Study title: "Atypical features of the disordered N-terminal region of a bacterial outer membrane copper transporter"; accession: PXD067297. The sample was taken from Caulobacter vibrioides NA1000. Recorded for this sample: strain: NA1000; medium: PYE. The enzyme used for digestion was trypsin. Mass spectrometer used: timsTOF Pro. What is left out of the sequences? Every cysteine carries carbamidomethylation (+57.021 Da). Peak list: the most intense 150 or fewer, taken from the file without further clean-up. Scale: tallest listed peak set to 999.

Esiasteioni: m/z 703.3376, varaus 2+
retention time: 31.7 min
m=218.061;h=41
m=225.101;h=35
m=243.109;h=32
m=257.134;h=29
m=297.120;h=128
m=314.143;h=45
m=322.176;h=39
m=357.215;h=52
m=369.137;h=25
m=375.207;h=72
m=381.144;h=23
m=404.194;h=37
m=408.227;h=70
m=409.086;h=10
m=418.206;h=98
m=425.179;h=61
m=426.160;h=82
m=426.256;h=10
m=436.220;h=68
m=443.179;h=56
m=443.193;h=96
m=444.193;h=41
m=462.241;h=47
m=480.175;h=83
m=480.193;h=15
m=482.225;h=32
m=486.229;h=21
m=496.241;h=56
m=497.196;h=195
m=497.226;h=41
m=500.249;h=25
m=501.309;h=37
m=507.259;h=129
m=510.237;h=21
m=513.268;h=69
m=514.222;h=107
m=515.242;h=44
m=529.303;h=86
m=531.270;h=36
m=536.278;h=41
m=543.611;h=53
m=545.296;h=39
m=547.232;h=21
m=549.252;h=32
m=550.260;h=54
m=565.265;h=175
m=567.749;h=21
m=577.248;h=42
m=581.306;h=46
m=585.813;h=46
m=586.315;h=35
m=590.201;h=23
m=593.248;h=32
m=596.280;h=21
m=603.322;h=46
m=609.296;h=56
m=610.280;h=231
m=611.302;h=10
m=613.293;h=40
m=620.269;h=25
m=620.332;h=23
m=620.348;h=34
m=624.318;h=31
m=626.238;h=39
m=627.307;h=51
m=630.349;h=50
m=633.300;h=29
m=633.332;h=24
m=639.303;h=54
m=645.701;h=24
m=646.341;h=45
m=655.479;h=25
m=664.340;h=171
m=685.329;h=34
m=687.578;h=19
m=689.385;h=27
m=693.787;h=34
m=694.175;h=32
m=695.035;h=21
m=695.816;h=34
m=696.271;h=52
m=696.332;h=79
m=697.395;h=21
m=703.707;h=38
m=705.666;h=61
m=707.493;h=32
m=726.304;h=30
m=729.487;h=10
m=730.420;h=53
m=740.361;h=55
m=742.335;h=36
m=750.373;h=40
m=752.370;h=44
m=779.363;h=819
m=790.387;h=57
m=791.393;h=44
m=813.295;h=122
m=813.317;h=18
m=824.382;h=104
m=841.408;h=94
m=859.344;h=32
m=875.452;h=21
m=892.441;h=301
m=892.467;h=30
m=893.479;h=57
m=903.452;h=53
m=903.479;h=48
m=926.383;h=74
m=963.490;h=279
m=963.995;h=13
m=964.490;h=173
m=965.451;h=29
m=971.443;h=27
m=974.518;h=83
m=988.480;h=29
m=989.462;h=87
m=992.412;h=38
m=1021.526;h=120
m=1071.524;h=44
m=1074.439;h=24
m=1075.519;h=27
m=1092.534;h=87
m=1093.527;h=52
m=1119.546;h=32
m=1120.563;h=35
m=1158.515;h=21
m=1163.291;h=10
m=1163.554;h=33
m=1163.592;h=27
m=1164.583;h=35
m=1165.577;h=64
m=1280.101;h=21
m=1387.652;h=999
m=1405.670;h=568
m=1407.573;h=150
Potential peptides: {"QNAEAIDVFGEGR": "99%"}
Modifications: none
Formula: C59H92N18O22
Calculated mass: 1404.6634 Da
Precursor error: -1.9 ppm
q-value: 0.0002
Protein: TonB dependent receptor (CCNA_03615, A0A0H3CDK2)
Protein's organism: Caulobacter vibrioides
Specificity: one end was not made by the enzyme
Residues the ladder does not order: G10-R13
Fragment assignments: 779.363 is y7, 1405.670 is parent, 892.441 is y8, 963.490 is y9, 610.280 is b6-NH3, 497.196 is b5-NH3, 565.265 is y5, 964.490 is y9 isotope, 664.340 is y6, 297.120 is b3-NH3, 514.222 is b5, 824.382 is b8-NH3, 418.206 is y4, 443.193 is b4, 841.408 is b8, 1092.534 is y10, 426.160 is b4-NH3, 425.179 is b4-H2O, 609.296 is b6-H2O, 639.303 is y12++, 1093.527 is y10 isotope, 627.307 is b6, 314.143 is b3, 646.341 is y6-H2O, 444.193 is b4 isotope, 742.335 is b7, 225.101 is b2-H2O, 1163.554 is y11, 243.109 is b2, 988.480 is b9, 971.443 is b9-NH3, 1075.519 is y10-NH3, 486.229 is a5